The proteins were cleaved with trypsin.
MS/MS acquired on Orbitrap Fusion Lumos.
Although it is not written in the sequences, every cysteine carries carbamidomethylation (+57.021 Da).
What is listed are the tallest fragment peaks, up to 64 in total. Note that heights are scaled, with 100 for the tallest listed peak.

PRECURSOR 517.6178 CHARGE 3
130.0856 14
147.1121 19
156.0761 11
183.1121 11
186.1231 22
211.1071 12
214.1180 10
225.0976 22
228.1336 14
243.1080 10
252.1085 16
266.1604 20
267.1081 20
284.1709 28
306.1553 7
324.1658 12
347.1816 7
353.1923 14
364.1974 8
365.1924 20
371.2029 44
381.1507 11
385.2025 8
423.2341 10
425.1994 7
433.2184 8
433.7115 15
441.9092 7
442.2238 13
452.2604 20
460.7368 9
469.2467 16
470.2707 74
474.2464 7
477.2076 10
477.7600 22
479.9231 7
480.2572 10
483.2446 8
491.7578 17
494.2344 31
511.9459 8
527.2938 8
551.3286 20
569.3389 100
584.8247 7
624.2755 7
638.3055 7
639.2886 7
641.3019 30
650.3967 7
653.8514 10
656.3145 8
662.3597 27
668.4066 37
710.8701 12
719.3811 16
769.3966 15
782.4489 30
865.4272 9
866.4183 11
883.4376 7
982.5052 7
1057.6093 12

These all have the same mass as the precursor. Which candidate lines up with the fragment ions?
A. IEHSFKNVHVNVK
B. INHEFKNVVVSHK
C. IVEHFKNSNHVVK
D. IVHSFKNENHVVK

B.

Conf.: confident, 99%
Interpreted peaks: {"569.3389": "y5", "470.2707": "y4", "371.2029": "y3", "668.4066": "y6", "494.2344": "b4", "782.4489": "y7", "641.3019": "b5", "284.1709": "y2", "662.3597": "y11 2+", "225.0976": "int(SH)", "186.1231": "int(NV-CO)", "267.1081": "int(HE)", "452.2604": "y4-H2O", "266.1604": "y2-H2O", "365.1924": "b3", "551.3286": "y5-H2O", "147.1121": "y1", "491.7578": "b8 2+", "252.1085": "int(NH)", "719.3811": "y12 2+", "433.7115": "b7-NH3 2+", "769.3966": "b6", "353.1923": "y3-H2O", "130.0856": "y1-NH3", "228.1336": "b2", "442.2238": "b7 2+", "1057.6093": "y9", "324.1658": "int(VSH)", "710.8701": "y12-NH3 2+", "211.1071": "b2-NH3", "381.1507": "int(NHE)", "866.4183": "b7-NH3", "423.2341": "int(VVSH)", "214.1180": "int(NV)", "480.2572": "y12 3+ 13C", "477.2076": "b4-NH3", "653.8514": "y11-NH3 2+", "865.4272": "b7-H2O", "511.9459": "prec-NH3 3+", "483.2446": "b8-NH3 2+", "433.2184": "b7-H2O 2+", "385.2025": "b6 2+", "624.2755": "b5-NH3", "650.3967": "y6-H2O", "306.1553": "int(VSH-H2O)", "584.8247": "y10-H2O 2+", "441.9092": "y11 3+", "982.5052": "b8", "883.4376": "b7", "347.1816": "b3-H2O", "479.9231": "y12 3+"}